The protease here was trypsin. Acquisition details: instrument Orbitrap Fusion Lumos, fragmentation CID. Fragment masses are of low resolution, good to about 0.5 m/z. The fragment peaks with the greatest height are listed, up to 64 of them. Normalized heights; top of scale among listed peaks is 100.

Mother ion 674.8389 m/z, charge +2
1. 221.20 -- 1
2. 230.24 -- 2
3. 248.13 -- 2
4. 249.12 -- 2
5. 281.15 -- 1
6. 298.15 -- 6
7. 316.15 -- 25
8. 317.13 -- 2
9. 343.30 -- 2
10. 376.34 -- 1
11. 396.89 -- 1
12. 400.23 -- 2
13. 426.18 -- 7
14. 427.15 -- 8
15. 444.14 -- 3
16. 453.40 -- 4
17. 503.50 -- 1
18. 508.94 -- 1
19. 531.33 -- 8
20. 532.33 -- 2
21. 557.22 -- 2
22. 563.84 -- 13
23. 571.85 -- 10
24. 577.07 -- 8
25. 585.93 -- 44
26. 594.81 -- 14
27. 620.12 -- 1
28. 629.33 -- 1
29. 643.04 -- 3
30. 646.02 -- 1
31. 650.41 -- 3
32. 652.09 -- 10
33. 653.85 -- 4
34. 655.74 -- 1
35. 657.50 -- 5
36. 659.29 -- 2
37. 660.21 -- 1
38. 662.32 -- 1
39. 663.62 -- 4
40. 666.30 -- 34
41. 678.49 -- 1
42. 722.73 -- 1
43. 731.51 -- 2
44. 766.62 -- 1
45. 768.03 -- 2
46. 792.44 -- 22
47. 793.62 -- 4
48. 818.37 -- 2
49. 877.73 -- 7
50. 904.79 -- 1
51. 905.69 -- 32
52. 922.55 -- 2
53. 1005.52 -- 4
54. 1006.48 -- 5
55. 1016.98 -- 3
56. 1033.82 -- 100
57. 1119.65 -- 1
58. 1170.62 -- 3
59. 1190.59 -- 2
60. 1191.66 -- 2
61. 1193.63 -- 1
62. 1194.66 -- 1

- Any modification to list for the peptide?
  Yes. On the peptide: a TMT 6/10/11-plex tag on the N-terminus and carbamidomethylation on C9.

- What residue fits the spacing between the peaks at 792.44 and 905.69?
  Gap of 113.25 observed, consistent with residue mass 113.08 for leucine or isoleucine (L/I).

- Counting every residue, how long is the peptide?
  9 amino acid residues.

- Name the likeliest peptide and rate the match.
  [+229.1629]-LGMFNIQHC[+57.0215]
Estimated confidence: 99%

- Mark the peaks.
  298.15: y2-H2O+
316.15: y2+
343.30: b1+
426.18: y3-H2O+
427.15: y3-NH3+
444.14: y3+
531.33: b3+
532.33: b3+ iso1
585.93: b8++
650.41: a4+
666.30: precursor-H2O++
792.44: b5+
793.62: b5+ iso1
818.37: y6+
905.69: b6+
1005.52: a7+
1006.48: y8+
1170.62: b8+

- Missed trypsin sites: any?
  It has none.

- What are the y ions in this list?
  y2, y3, y6 and y8.

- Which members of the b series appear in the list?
  b1, b3, b5, b6 and b8.

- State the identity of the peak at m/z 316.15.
  What appears at m/z 316.15 is y2+, namely the last 2 residues (HC), charge 1+.